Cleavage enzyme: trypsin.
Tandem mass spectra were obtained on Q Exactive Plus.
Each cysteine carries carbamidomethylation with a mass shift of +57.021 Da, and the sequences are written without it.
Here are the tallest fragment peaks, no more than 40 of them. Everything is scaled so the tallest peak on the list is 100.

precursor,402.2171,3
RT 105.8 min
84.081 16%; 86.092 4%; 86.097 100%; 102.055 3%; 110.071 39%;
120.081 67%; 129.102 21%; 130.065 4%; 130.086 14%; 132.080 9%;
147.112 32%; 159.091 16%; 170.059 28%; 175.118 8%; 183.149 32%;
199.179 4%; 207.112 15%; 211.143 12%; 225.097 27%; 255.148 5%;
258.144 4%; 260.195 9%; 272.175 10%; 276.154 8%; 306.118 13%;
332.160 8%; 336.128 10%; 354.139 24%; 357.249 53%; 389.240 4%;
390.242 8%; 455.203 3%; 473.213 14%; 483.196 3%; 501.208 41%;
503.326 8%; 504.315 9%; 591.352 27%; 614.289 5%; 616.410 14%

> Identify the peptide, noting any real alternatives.
HSEFISFPIK
ID confidence: confident, 99%

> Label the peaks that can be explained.
  147.11 y1
  260.20 y2
  357.25 y3
  504.32 y4
  591.35 y5
  225.10 b2
  354.14 b3
  501.21 b4
  614.29 b5
  129.10 y1-18
  130.09 y1-17
  336.13 b3-18
  483.20 b4-18
  473.21 a4
  183.15 internal PI-28
  211.14 internal PI
  332.16 internal SFP
  84.08 Imm-K-17
  86.10 Imm-L/I
  102.06 Imm-E
  110.07 Imm-H
  120.08 Imm-F

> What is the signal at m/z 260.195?
m/z 260.195: y2, the last 2 residues (IK), charge 1+.

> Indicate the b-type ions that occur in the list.
b2, b3, b4 and b5.